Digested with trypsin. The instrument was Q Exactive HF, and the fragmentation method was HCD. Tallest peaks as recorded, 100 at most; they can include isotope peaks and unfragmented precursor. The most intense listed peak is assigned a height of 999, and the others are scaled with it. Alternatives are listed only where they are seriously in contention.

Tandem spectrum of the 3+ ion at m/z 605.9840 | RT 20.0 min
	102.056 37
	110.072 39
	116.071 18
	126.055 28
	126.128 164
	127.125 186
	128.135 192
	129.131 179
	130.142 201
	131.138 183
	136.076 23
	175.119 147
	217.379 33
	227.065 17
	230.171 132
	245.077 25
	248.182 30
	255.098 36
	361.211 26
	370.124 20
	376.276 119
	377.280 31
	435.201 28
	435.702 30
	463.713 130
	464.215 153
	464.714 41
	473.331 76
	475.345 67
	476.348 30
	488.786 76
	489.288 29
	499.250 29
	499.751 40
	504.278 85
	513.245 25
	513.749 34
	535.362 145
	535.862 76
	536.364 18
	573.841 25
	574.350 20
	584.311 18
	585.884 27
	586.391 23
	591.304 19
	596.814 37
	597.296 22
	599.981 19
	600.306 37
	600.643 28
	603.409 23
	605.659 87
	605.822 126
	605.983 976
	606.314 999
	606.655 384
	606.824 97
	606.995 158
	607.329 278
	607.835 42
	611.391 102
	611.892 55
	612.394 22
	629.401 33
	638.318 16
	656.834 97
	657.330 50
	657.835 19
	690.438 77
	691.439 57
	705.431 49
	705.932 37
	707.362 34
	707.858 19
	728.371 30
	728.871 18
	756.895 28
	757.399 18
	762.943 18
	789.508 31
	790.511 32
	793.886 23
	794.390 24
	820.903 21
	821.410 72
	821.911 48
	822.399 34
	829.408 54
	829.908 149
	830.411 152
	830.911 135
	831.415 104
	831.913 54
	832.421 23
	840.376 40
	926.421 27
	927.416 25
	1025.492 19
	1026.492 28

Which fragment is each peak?
y1 +R = 175.119; y4 +TVE = 504.278; y6²⁺ +K(tmt)D = 488.786; y10²⁺ = 728.371; b1 +(tmt)-M = 361.211; b3 +YN = 638.318; b5 +SD = 840.376; b7²⁺ +K(tmt)D = 656.834; b8²⁺ +T = 707.362; b9²⁺ +V = 756.895; b10²⁺ +E = 821.410; parent-H2O³⁺ = 599.981; parent-NH3³⁺ = 600.306; parent³⁺ = 605.983; E immonium = 102.056; Y immonium = 136.076; intact tag = 230.171; tag reporter = 126.128; tag reporter = 127.125; tag reporter = 128.135; tag reporter = 129.131; tag reporter = 130.142; tag reporter = 131.138; y6²⁺+i = 489.288; parent-NH3³⁺+i = 600.643; parent³⁺+i = 606.314; b7²⁺+i = 657.330; b7²⁺+2i = 657.835; b8²⁺+i = 707.858; y10²⁺+i = 728.871; b9²⁺+i = 757.399; b10²⁺+i = 821.911

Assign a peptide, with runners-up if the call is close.
(tmt)-MYNSDK(tmt)DTVER
Assignment confidence: almost certain
Runners-up: nothing close

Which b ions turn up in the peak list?
b1, b3, b5, b7, b8, b9 and b10.

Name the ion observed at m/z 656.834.
m/z 656.834 is identified as b7²⁺, representing the first 7 residues (MYNSDKD), charge 2+.

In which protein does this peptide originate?
Kinesin-like protein KIF1A (Kif1a, F1M4A4), residues 1623 to 1633.